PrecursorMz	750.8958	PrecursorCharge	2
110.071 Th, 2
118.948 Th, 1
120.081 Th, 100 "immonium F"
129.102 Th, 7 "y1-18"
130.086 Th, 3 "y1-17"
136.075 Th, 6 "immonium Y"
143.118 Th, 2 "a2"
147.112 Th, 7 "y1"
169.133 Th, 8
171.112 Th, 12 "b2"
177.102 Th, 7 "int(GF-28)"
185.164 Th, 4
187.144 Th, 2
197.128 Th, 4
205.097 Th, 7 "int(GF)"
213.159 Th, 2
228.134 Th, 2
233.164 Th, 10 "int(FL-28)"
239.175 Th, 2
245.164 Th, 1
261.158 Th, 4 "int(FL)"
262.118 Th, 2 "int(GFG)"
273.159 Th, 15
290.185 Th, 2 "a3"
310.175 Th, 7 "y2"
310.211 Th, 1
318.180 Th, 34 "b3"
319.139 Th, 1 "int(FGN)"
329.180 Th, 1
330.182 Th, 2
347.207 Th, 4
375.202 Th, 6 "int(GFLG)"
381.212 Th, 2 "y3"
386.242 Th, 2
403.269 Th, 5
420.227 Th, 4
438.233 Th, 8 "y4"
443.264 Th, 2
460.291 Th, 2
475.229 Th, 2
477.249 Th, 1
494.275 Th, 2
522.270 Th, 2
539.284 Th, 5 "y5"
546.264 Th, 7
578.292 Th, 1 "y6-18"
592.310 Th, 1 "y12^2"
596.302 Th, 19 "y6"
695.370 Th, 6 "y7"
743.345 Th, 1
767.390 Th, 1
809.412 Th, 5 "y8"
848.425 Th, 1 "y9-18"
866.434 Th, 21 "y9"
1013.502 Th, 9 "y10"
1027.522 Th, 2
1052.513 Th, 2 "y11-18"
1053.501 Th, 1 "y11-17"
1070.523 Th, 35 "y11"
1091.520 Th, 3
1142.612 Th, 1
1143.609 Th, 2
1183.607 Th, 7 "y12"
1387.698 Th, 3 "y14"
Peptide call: IGFLGFGNVGTGAYK, 0.99
PTMs: none; Formula: C71H105N17O19; Mass error: -0.1 ppm; Intensity explained: 78%; Backbone bonds with an ion: 14 of 14; Protein: Homoserine dehydrogenase (Cthe_0290, A3DC50); Protein positions: 6-20; Taxon: Acetivibrio thermocellus; Precursor neutral mass: 1499.777 Da; Order not fixed by the main ion series: none

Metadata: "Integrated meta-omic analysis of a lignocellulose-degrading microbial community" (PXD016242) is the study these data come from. Conditions of this sample: organism: SEM1b microbial consortium (Ruminiclostridium thermocellum, Coprothermobacter proteolyticus, Methanothermobacter thermautotrophicus and others); material: cells from culture; medium: spruce cellulose medium; time: 18 h. Proteolysis was carried out with trypsin. Tandem mass spectra were obtained on Q Exactive by means of HCD fragmentation.